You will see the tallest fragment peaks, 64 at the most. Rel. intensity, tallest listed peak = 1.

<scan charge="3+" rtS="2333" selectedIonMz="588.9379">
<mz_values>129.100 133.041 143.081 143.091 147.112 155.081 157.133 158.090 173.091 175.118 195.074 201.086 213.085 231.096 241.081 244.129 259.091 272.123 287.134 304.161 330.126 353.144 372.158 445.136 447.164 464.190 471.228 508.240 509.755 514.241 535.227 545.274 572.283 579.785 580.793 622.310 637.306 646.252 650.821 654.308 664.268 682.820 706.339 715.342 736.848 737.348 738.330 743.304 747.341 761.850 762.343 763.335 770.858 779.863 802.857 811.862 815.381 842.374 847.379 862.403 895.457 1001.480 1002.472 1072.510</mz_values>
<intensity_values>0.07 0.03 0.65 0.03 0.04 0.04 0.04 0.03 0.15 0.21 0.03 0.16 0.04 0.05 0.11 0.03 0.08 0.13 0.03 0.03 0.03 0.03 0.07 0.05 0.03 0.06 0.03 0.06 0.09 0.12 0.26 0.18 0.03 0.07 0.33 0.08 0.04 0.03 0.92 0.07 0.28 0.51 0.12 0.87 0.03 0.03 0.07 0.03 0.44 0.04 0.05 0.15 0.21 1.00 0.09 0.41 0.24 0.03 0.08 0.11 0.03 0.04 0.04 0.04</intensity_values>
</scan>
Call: AAEEGM[Oxidation]AARVVEAC[Carbamidomethyl]ER
P(correct): 0.99
Alternatives: none
Formula: C69H117N23O27S2; Mass error: -0.7 ppm; Bond coverage: 15 of 15; Residues the ladder does not order: none
Matched peaks: 133.041 = C(cam) immonium, 143.081 = b2, 158.090 = y1-NH3, 173.091 = int(AE-CO), 175.118 = y1, 201.086 = int(AE), 231.096 = int(EE-CO), 241.081 = int(EE-H2O), 244.129 = a3, 259.091 = int(EE), 272.123 = b3, 287.134 = y2-NH3, 304.161 = y2, 330.126 = int(AEE), 447.164 = y3-NH3, 464.190 = y3, 509.755 = y8 2+, 535.227 = y4, 545.274 = y9 2+, 572.283 = y10-NH3 2+, 580.793 = y10 2+, 622.310 = y11-CH4SO 2+, 646.252 = y5-H2O, 650.821 = y12-CH4SO 2+, 654.308 = y11 2+, 664.268 = y5, 682.820 = y12 2+, 715.342 = y13-CH4SO 2+, 738.330 = y13-H2O 2+, 747.341 = y13 2+, 763.335 = y6, 779.863 = y14-CH4SO 2+, 802.857 = y14-H2O 2+, 811.862 = y14 2+, 815.381 = y15-CH4SO 2+, 847.379 = y15 2+, 862.403 = y7, 1001.480 = y8-NH3, 1072.510 = y9-NH3

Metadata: Experimental condition: organism: Homo sapiens; material: dental calculus (archaeological). For digestion, trypsin was used. Fragmentation: HCD; instrument: Q Exactive Plus.